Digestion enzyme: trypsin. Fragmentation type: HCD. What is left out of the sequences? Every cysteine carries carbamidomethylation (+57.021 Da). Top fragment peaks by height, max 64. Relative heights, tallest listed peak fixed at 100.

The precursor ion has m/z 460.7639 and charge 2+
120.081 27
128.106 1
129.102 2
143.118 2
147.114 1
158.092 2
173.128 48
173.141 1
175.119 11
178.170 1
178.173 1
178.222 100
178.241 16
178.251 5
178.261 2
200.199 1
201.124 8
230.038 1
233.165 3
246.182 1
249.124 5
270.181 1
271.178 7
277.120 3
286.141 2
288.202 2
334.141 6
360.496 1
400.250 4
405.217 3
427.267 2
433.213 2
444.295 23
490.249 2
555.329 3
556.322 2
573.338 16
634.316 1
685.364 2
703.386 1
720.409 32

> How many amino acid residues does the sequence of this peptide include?
Residues: 8.

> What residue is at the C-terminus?
R = arginine.

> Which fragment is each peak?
[(120.08, "immonium F"), (158.09, "y1-NH3"), (173.13, "a2"), (175.12, "y1"), (201.12, "b2"), (249.12, "int FE-CO"), (270.18, "int GVL"), (271.18, "y2-NH3"), (277.12, "int FE"), (286.14, "int EGV"), (288.20, "y2"), (334.14, "int FEG"), (427.27, "y4-NH3"), (444.30, "y4"), (555.33, "y5-H2O"), (573.34, "y5"), (703.39, "y6-NH3"), (720.41, "y6")]

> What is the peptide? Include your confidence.
SLFEGVLR
Reliability: 0.98
Other possibilities: none

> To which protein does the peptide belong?
rRNA biogenesis protein RRP5 (RRP5, F4J8K6), residues 1835 to 1842 (not unique: other genes encoding it, 4).

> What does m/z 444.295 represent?
The identity of the m/z 444.295 peak is y4: the last 4 residues (GVLR), charge 1+.

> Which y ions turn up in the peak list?
y1, y2, y4, y5 and y6.

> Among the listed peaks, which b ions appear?
b2.